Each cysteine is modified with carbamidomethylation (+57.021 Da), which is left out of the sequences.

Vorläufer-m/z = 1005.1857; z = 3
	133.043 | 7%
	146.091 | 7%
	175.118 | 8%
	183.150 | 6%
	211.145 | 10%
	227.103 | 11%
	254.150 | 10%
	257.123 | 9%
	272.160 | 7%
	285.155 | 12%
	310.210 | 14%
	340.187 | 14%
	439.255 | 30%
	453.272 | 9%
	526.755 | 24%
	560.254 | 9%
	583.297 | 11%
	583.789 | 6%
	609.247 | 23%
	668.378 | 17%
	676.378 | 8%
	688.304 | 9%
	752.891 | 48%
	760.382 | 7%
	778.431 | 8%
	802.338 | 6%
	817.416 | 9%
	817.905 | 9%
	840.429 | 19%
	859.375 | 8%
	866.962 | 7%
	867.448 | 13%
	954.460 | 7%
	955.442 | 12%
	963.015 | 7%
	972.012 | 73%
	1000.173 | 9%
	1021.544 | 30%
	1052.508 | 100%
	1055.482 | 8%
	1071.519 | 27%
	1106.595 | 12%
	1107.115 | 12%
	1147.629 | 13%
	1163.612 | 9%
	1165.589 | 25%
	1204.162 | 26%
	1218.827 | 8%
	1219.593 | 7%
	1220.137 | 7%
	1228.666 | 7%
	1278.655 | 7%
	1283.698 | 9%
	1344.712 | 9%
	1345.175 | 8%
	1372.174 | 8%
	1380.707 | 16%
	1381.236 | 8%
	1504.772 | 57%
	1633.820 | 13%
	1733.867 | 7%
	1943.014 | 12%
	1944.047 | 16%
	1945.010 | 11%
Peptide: ASICQQNGIVPIVEPEILPDGDHDLKR (99%)
Elemental formula: C130H213N37O43S
Monoisotopic mass: 3012.5339 Da
Share of listed intensity explained: 76%
Bonds covered: 16 of 26
Observed mass: 3012.535 Da
Peak labels:
* 175.118 = y1
* 668.378 = y5
* 840.429 = y7
* 955.442 = y8
* 1052.508 = y9
* 526.755 = y9++
* 1165.589 = y10
* 583.297 = y10++
* 1278.655 = y11
* 1504.772 = y13
* 752.891 = y13++
* 1633.820 = y14
* 817.416 = y14++
* 1943.014 = y17
* 972.012 = y17++
* 1021.544 = y18++
* 1106.595 = y20++
* 1163.612 = y21++
* 272.160 = b3
* 560.254 = b5
* 688.304 = b6
* 802.338 = b7
* 859.375 = b8
* 1071.519 = b10
* 1380.707 = b13
* 963.015 = y17-H2O++
* 254.150 = b3-H2O
* 954.460 = b9-H2O
* 1944.047 = b18-H2O
* 1945.010 = b18-NH3
* 183.150 = PI-CO internal
* 211.145 = PI internal
* 227.103 = EP internal
* 257.123 = QQ internal
* 285.155 = NGI internal
* 310.210 = IVP internal
* 340.187 = PEI internal
* 439.255 = PIVE internal
* 453.272 = PEIL internal
* 133.043 = imm(C(cam))

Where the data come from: Sample from Homo sapiens. Fragmentation was carried out by HCD.